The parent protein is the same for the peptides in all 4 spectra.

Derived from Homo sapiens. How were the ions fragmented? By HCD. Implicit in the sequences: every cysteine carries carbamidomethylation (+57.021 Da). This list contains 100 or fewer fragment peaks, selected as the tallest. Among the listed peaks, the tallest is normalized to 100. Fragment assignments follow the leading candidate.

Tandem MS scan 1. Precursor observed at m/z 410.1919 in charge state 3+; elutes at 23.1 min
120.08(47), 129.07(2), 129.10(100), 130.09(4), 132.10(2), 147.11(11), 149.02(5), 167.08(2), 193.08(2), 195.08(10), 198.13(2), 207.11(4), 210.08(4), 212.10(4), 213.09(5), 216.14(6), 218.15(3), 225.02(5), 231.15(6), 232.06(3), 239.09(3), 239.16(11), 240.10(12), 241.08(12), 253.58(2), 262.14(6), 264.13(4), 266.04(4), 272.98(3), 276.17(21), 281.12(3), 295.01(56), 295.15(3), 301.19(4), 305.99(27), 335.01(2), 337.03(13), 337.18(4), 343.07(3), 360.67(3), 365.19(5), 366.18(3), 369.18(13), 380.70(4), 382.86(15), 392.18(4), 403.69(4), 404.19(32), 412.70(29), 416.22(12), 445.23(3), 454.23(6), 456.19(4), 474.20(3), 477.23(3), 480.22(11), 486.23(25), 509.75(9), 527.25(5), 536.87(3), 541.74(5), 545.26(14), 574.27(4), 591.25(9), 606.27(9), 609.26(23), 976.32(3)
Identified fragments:
m/z 147.11: y1 +K
m/z 218.15: y2 +A
m/z 365.19: y3 +M[+15.9949]
m/z 480.22: y4 +D
m/z 609.26: y5 +E
m/z 369.18: y6++ +K
m/z 412.70: y7++ +S
m/z 486.23: y8++ +F
m/z 129.10: y1-H2O
m/z 130.09: y1-NH3
m/z 301.19: y3-CH4SO
m/z 416.22: y4-CH4SO
m/z 545.26: y5-CH4SO
m/z 591.25: y5-H2O
m/z 337.18: y6-CH4SO++
m/z 360.67: y6-NH3++
m/z 380.70: y7-CH4SO++
m/z 403.69: y7-H2O++
m/z 454.23: y8-CH4SO++
m/z 477.23: y8-H2O++
m/z 240.10: b2-H2O
m/z 241.08: b2-NH3
m/z 474.20: b4-H2O
m/z 366.18: b6-H2O++
m/z 404.19: precursor-H2O+++
m/z 120.08: imm. F
ID: QEFSKEDM[+15.9949]AK
Match probability: 99%

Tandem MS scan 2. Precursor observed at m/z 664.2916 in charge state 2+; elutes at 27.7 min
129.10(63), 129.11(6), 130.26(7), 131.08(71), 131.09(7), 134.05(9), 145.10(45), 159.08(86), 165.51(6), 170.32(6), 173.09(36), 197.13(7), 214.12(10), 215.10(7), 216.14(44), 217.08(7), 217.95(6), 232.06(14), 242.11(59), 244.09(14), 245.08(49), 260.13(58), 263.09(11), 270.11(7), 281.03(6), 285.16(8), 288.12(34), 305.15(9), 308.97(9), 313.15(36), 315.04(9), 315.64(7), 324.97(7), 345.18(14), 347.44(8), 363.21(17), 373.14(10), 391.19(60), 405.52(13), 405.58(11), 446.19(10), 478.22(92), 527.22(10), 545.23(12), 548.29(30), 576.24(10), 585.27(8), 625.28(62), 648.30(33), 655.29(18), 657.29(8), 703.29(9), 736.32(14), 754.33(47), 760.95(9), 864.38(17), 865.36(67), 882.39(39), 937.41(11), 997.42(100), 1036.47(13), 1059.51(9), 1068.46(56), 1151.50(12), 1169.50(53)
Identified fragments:
m/z 134.05: y1 +D
m/z 263.09: y2 +E
m/z 391.19: y3 +K
m/z 478.22: y4 +S
m/z 625.28: y5 +F
m/z 754.33: y6 +E
m/z 882.39: y7 +Q
m/z 997.42: y8 +D
m/z 1068.46: y9 +A
m/z 1169.50: y10 +T
m/z 159.08: b2 +SA
m/z 260.13: b3 +T
m/z 446.19: b5 +AD
m/z 703.29: b7 +QE
m/z 245.08: y2-H2O
m/z 736.32: y6-H2O
m/z 864.38: y7-H2O
m/z 865.36: y7-NH3
m/z 576.24: y10-H2O++
m/z 242.11: b3-H2O
m/z 313.15: b4-H2O
m/z 131.08: a2
m/z 655.29: precursor-H2O++
m/z 145.10: int AT-CO
m/z 173.09: int AT
m/z 216.14: int SK
m/z 244.09: int DQ
m/z 270.11: int TAD-H2O
m/z 288.12: int TAD
m/z 345.18: int SKE
m/z 363.21: int FSK
m/z 373.14: int DQE
ID: SATADQEFSKED
Match probability: 99%

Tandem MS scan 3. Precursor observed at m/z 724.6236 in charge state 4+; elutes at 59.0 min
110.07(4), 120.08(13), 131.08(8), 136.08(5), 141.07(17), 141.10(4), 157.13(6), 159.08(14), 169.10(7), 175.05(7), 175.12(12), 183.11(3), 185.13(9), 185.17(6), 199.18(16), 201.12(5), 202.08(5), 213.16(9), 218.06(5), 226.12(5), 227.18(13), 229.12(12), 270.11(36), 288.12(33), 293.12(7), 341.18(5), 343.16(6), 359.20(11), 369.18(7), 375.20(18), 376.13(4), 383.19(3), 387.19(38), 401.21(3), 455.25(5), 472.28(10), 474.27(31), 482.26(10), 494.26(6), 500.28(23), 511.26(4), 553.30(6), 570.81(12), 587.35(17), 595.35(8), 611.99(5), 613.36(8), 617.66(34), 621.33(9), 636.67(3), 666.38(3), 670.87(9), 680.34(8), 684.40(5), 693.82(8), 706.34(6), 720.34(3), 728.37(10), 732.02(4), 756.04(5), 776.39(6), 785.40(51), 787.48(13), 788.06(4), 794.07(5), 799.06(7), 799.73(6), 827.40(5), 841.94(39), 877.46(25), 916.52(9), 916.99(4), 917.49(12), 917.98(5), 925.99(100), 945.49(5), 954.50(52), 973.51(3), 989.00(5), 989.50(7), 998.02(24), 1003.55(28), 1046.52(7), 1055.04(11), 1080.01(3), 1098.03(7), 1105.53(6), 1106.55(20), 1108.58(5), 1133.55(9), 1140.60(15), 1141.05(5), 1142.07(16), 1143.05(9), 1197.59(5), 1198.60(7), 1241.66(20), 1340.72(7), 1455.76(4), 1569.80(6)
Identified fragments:
m/z 175.12: y1 +R
m/z 375.20: y3 +AE
m/z 474.27: y4 +V
m/z 587.35: y5 +I
m/z 916.52: y8 +ESL
m/z 1003.55: y9 +S
m/z 1140.60: y10 +H
m/z 570.81: y10++
m/z 1241.66: y11 +T
m/z 621.33: y11++
m/z 1340.72: y12 +V
m/z 670.87: y12++
m/z 1455.76: y13 +D
m/z 728.37: y13++
m/z 1569.80: y14 +N
m/z 785.40: y14++
m/z 841.94: y15++ +L
m/z 877.46: y16++ +A
m/z 925.99: y17++ +P
m/z 617.66: y17+++
m/z 954.50: y18++ +G
m/z 636.67: y18+++
m/z 998.02: y19++ +S
m/z 1055.04: y20++ +N
m/z 776.39: y14-H2O++
m/z 916.99: y17-H2O++
m/z 945.49: y18-H2O++
m/z 989.00: y19-H2O++
m/z 989.50: y19-NH3++
m/z 1046.52: y20-NH3++
m/z 141.10: int PA-CO
m/z 157.13: int LA-CO
m/z 169.10: int PA
m/z 183.11: int VT-H2O
m/z 185.13: int LA
m/z 185.17: int VI-CO
m/z 199.18: int IL-CO
m/z 201.12: int VT
m/z 202.08: int NS
m/z 213.16: int VI
m/z 226.12: int GPA
m/z 227.18: int IL
m/z 229.12: int EV
m/z 343.16: int LND
m/z 511.26: int PALND
m/z 110.07: imm. H
ID: TEVILACNSGPALNDVTHSESLIVAER
Match probability: 98%

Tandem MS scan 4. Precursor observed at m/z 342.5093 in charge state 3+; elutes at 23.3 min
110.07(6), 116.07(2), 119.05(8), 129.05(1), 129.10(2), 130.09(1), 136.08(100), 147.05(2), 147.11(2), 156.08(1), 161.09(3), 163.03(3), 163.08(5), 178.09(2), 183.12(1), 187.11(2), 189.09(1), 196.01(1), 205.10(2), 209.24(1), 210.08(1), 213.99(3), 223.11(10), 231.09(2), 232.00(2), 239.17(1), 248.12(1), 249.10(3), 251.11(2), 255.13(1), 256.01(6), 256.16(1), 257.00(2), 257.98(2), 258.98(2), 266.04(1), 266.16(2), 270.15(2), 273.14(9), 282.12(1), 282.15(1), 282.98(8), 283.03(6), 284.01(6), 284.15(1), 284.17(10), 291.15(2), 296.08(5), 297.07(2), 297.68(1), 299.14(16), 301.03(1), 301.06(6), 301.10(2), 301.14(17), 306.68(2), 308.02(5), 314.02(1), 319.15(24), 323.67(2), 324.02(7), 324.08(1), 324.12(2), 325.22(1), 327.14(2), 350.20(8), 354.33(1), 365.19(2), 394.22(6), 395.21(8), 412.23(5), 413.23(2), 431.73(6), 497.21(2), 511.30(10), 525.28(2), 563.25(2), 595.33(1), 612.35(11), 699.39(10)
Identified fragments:
m/z 147.11: y1 +K
m/z 284.17: y2 +H
m/z 412.23: y3 +Q
m/z 511.30: y4 +V
m/z 256.16: y4++
m/z 612.35: y5 +T
m/z 306.68: y5++
m/z 699.39: y6 +S
m/z 350.20: y6++
m/z 431.73: y7++ +Y
m/z 327.14: b2 +YY
m/z 129.10: y1-H2O
m/z 130.09: y1-NH3
m/z 266.16: y2-H2O
m/z 394.22: y3-H2O
m/z 395.21: y3-NH3
m/z 595.33: y5-NH3
m/z 297.68: y5-H2O++
m/z 497.21: b4-H2O
m/z 299.14: a2
m/z 161.09: int ST-CO
m/z 189.09: int ST
m/z 223.11: int YS-CO
m/z 251.11: int YS
m/z 365.19: int VQH
m/z 110.07: imm. H
m/z 136.08: imm. Y
ID: YYSTVQHK
Match probability: 99%

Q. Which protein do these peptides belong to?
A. 4'-phosphopantetheine phosphatase (PANK4, Q9NVE7).

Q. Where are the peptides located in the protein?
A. YYSTVQHK (50-57), SATADQEFSKED (279-290), QEFSKEDMAK (284-293), TEVILACNSGPALNDVTHSESLIVAER (645-671).

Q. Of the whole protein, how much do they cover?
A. The peptides cover 50 of the 773 residues, i.e. 6%.